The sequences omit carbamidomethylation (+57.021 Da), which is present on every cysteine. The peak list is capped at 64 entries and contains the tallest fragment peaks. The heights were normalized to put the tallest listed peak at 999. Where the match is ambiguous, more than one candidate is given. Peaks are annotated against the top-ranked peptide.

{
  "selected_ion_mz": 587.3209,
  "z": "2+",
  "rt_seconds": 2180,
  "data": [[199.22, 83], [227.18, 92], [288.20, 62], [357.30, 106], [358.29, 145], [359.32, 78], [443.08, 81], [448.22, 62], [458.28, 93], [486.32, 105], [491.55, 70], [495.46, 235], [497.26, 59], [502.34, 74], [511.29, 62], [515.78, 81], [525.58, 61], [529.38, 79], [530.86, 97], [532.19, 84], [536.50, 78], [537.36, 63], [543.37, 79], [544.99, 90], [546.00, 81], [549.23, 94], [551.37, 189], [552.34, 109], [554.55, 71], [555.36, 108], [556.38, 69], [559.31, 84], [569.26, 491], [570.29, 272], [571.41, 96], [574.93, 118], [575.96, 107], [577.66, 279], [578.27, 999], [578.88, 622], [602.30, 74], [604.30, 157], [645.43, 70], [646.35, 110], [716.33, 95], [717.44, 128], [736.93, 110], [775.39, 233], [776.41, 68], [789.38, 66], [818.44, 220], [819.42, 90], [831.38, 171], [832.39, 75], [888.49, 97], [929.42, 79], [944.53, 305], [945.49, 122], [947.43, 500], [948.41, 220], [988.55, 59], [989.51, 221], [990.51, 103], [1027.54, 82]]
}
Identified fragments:
precursor-H2O^2: 578.27
y8: 947.43
y7: 818.44
y8 isotope: 948.41
y5: 604.30
y6: 717.44
y9^2: 530.86
b2: 227.18
y7 isotope: 819.42
a2: 199.22
b9: 1027.54
y8-H2O: 929.42
Putative peptide: LLETLNEDVK (secure)
Formula: C51H88N12O19
Calculated mass: 1172.6289 Da
Share of listed intensity explained: 29%
Cleavages seen: 6 of 9
Protein match: Intraflagellar transport protein 81 (IFT81, Q68RJ5)
Taxon: Chlamydomonas reinhardtii
Measured neutral mass: 1172.627 Da
Residues whose order the peaks leave open: N6-V9

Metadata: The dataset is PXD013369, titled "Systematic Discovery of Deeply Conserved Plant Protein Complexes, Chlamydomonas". Species sampled: Chlamydomonas reinhardtii. Conditions of this sample: run type: fraction series; material: whole cells; fraction: 50. Digest: trypsin. The technique used to fragment the peptides was CID. Fragments were measured at unit resolution, so match them within 0.5 m/z.